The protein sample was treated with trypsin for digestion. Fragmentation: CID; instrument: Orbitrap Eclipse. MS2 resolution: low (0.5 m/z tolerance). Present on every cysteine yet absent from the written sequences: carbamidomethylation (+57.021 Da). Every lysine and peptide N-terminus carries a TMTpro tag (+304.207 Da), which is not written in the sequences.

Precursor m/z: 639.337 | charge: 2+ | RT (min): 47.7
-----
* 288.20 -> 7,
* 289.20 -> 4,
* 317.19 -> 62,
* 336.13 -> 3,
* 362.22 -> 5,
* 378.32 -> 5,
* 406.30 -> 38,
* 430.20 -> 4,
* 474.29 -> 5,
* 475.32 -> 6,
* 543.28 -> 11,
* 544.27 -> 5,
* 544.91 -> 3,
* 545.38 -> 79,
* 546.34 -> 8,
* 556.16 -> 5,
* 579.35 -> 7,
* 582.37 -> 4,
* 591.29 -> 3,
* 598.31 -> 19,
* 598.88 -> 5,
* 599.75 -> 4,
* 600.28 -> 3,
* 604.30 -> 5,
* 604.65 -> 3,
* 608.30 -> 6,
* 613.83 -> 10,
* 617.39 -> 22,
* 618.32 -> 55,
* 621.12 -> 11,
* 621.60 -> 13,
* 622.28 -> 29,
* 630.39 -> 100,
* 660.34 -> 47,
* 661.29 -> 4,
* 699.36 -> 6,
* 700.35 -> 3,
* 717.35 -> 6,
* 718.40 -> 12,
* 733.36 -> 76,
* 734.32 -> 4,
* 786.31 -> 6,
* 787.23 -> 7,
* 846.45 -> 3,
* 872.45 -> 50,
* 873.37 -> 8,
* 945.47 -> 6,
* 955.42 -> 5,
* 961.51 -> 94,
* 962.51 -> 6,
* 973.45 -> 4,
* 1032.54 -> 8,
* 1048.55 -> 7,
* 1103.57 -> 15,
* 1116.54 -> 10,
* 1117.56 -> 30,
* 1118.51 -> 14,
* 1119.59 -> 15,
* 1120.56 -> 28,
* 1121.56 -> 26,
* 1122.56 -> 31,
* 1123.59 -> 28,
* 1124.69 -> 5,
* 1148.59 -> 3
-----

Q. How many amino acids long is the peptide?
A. 9 amino acid residues.

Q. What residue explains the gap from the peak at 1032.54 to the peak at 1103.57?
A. The residue mass of alanine (A) is 71.04, which matches the gap of 71.03.

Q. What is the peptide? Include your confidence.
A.
- TPDDLDAAR 99%

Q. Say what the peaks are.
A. 317.19 (y3), 545.38 (y5), 660.34 (y6), 872.45 (y8), 406.30 (b1), 618.32 (b3), 733.36 (b4), 846.45 (b5), 961.51 (b6), 1032.54 (b7), 1103.57 (b8), 600.28 (b3-H2O), 378.32 (a1), 475.32 (a2), 630.39 (prec-H2O++), 546.34 (y5 M+1), 661.29 (y6 M+1), 734.32 (b4 M+1), 873.37 (y8 M+1), 962.51 (b6 M+1)